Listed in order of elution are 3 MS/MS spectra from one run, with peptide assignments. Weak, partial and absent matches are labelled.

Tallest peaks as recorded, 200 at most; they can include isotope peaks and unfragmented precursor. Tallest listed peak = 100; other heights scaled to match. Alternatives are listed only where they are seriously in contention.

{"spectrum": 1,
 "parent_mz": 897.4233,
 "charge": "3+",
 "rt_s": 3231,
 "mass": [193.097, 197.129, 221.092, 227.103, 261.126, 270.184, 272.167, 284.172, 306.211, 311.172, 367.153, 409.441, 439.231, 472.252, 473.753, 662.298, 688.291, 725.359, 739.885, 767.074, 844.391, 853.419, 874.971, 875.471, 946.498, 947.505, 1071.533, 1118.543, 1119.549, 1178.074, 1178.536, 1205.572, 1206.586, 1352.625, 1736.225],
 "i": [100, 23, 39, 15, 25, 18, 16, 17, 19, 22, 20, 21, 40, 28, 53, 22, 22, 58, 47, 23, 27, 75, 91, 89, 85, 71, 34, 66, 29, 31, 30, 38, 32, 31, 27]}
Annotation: 284.172 = y2 +HK, 472.252 = y4 +TS, 946.498 = y8, 473.753 = y8^2, 1118.543 = y10 +GD, 1205.572 = y11 +S, 725.359 = y13^2 +IM, 221.092 = b2 +GY, 1352.625 = b12, 193.097 = a2, 197.129 = PV internal, 311.172 = NPV internal, 439.231 = PVNQ internal, 947.505 = y8 isotope, 1119.549 = y10 isotope
Proposed peptide: GYNPVNQM[Oxidation]VGYIMSGDPTYITSHK as its M+2 isotope
Confidence: uncertain
Close rivals: GYNPVNQMVGYIM[Oxidation]SGDPTYITSHK as its M+2 isotope (outside chance)
Positional isomers that this scan does not fully resolve.
Organism: Anaerostipes caccae

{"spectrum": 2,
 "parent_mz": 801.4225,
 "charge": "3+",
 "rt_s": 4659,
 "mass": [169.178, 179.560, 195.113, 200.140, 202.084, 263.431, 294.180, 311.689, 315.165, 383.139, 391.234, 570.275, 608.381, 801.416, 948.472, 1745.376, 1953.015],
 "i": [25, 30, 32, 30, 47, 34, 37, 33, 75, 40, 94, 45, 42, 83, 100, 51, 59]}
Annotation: 294.180 = y2 +FK, 391.234 = y3 +P, 948.472 = y8, 202.084 = b2 +SN, 315.165 = b3 +L
Proposed peptide: SNLINWGMLPLTIEEGELPFK as its M+1 isotope
Confidence: probable
Monoisotopic mass: 2400.2399 Da
Organism: Anaerostipes caccae

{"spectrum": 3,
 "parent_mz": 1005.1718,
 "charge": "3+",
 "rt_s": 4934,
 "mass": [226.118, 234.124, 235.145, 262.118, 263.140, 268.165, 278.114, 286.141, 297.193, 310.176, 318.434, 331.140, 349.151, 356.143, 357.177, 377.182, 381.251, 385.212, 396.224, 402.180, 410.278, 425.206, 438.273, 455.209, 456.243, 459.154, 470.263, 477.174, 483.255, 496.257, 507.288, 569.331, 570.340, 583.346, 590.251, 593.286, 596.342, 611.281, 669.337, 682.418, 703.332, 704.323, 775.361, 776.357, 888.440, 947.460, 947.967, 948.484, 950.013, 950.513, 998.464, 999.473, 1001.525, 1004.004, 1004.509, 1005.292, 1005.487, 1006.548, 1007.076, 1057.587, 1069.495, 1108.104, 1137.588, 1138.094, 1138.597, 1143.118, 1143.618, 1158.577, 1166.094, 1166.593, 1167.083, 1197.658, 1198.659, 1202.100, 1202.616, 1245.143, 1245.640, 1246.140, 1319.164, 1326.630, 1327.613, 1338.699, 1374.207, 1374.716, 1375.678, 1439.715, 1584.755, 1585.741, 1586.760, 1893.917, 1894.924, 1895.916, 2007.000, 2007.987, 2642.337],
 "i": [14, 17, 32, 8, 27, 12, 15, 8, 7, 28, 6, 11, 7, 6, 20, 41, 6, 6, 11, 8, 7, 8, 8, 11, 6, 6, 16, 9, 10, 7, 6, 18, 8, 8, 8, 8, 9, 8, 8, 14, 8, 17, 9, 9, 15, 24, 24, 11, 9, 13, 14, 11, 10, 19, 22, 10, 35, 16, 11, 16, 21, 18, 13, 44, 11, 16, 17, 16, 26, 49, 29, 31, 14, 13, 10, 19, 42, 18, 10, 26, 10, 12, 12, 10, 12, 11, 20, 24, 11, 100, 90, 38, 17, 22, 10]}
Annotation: 310.176 = y2 +YK, 425.206 = y3 +D, 669.337 = y5 +ML, 998.464 = y8 +AEE, 1069.495 = y9 +A, 1326.630 = y11 +KE, 1439.715 = y12 +L, 1893.917 = y16, 947.460 = y16^2, 2007.000 = y17 +L, 1137.588 = y20^2 +PAV, 1166.094 = y21^2 +G, 1245.143 = y23^2 +SA, 1375.678 = y25^2 +NF, 263.140 = b2 +VY, 377.182 = b3 +N, 611.281 = b5 +FS, 455.209 = y7-18^2, 235.145 = a2, 226.118 = AGP internal, 268.165 = PAV internal, 331.140 = NFS-18 internal, 349.151 = NFS internal, 381.251 = PAVL internal, 947.967 = y16^2 isotope, 999.473 = y8 isotope, 1138.094 = y20^2 isotope, 1138.597 = y20^2 2nd isotope, 1166.593 = y21^2 isotope, 1245.640 = y23^2 isotope, 1246.140 = y23^2 2nd isotope, 1894.924 = y16 isotope, 1895.916 = y16 2nd isotope, 2007.987 = y17 isotope
Proposed peptide: VYNFSAGPAVLPEEVLKEAAEEMLDYK as its M+1 isotope
Confidence: secure
Monoisotopic mass: 3011.4838 Da
Organism: Anaerostipes caccae

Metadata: Organisms in this study: Anaerostipes caccae and Pseudoramibacter alactolyticus. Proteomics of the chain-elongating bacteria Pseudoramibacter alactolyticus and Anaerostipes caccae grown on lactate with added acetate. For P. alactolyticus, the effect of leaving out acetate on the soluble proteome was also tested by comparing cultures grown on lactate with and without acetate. Digestion enzyme: trypsin. Fragmentation: HCD; instrument: Q Exactive.